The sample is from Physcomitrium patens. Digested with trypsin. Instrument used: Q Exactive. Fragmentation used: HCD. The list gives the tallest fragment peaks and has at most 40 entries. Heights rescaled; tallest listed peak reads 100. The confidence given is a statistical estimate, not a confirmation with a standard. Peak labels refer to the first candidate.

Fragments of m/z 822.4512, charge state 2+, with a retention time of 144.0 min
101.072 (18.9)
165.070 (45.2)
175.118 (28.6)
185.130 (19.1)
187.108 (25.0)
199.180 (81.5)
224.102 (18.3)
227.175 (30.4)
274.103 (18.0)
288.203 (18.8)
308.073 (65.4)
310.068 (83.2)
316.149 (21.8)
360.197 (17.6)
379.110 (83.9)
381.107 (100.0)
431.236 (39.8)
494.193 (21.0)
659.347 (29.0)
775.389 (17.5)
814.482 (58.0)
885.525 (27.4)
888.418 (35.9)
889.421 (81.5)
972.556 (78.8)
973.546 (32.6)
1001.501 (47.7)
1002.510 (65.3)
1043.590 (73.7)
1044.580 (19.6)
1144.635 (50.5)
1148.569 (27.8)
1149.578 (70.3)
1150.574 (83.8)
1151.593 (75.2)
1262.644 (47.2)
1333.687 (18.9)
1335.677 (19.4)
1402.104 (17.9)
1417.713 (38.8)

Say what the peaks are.
175.118 y1, 288.203 y2, 814.482 y8, 885.525 y9, 972.556 y10, 1043.590 y11, 1144.635 y12, 1417.713 y15, 227.175 b2, 1001.501 b12, 199.180 a2, 274.103 internal-SDA, 316.149 internal-ISD

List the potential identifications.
{"LISDATASAGGGLIELR": 0.99}

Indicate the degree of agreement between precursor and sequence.
m/z (calc) = 822.4518; error = -0.7 ppm.

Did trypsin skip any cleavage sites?
Zero.